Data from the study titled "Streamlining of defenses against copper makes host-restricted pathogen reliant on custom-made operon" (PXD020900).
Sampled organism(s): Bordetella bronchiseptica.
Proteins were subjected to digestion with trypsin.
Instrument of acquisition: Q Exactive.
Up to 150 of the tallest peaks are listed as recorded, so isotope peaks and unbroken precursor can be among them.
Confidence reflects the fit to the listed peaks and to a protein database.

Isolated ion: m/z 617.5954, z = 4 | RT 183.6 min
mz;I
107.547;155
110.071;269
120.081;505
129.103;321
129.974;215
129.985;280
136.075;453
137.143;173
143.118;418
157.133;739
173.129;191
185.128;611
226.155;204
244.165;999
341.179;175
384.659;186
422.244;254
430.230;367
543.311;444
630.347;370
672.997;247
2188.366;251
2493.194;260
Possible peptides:
1. ALLADAGKPTHDLPPINLSIGEPK, probability 0.60
2. none of these, probability 0.40
Identified fragments: 110.071 [imm H], 129.103 [y(1)-H2O], 157.133 [a(2)], 185.128 [b(2)], 226.155 [y(2)-H2O], 244.165 [y(2)], 430.230 [y(4)], 543.311 [y(5)], 630.347 [y(6)]